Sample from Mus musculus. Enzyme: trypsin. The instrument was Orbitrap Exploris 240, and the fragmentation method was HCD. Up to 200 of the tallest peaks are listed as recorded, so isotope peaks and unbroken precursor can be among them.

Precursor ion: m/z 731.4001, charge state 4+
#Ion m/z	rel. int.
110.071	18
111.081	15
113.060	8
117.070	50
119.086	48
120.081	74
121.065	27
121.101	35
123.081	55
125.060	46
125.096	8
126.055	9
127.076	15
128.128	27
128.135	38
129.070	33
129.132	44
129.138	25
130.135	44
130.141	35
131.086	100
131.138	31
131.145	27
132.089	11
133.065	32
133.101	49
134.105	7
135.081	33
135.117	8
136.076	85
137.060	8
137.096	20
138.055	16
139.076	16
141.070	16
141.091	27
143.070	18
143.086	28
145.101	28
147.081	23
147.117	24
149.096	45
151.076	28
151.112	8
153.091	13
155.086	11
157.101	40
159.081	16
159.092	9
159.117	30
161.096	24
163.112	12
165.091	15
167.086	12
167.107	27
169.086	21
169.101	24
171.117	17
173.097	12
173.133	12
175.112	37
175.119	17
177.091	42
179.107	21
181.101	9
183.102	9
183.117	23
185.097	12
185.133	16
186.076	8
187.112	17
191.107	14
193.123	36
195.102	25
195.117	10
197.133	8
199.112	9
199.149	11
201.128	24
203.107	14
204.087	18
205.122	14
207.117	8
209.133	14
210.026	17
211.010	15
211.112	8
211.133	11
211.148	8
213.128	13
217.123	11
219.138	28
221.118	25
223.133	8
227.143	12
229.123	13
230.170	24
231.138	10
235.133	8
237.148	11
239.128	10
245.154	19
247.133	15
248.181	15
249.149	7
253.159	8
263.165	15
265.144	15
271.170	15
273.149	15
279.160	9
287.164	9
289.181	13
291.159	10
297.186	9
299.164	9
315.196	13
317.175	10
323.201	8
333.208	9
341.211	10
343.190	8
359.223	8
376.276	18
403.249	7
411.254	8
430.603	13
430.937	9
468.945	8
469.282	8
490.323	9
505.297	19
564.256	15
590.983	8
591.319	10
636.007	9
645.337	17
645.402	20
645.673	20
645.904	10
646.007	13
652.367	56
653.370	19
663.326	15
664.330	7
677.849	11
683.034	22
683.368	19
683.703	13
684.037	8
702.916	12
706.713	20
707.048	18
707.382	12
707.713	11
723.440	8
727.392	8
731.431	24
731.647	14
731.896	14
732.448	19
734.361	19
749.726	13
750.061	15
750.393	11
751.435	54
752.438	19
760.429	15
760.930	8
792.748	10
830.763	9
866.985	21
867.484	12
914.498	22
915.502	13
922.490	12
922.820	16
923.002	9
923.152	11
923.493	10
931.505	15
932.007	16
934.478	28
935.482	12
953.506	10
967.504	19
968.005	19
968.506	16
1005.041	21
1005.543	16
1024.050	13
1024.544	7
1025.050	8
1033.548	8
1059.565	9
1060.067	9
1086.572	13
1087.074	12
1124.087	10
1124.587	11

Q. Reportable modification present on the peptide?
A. Yes, the peptide bears a TMT 6/10/11-plex tag on the N-terminus, a TMT 6/10/11-plex tag on K14 and a TMT 6/10/11-plex tag on K17.

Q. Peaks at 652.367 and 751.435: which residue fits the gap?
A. Gap of 99.068 observed, consistent with residue mass 99.068 for valine (V).

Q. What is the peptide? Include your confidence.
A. [+229.1629]-GFAFVYFENVDDAK[+229.1629]EAK[+229.1629]ER
Estimated probability: 0.99
Next best: nothing close

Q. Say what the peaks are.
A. 120.081 (F immonium); 128.128 (reporter); 128.135 (reporter); 129.132 (reporter); 129.138 (reporter); 130.135 (reporter); 130.141 (reporter); 131.138 (reporter); 131.145 (reporter); 136.076 (Y immonium); 175.119 (y1); 230.170 (tag ion); 430.603 (y7^3); 430.937 (y7^3 iso1); 468.945 (y8^3); 469.282 (y8^3 iso1); 505.297 (b3); 645.402 (y7^2); 645.904 (y7^2 iso1); 652.367 (b4); 653.370 (b4 iso1); 702.916 (y8^2); 723.440 (a5); 751.435 (b5); 752.438 (b5 iso1); 760.429 (y9^2); 760.930 (y9^2 iso1); 866.985 (y11^2); 867.484 (y11^2 iso1); 914.498 (b6); 915.502 (b6 iso1); 931.505 (y12^2); 932.007 (y12^2 iso1); 1005.041 (y13^2); 1005.543 (y13^2 iso1); 1086.572 (y14^2); 1087.074 (y14^2 iso1)
Likely also present: [+229.1629]-K[+229.1629]EHPDRFIEC[+57.0215]YIAEQNMVSIAVGC[+57.0215]ATR (5+, m/z 731.38): 564.256 (y5); 663.326 (y6); 734.361 (y7); 934.478 (y9); 1033.548 (y10)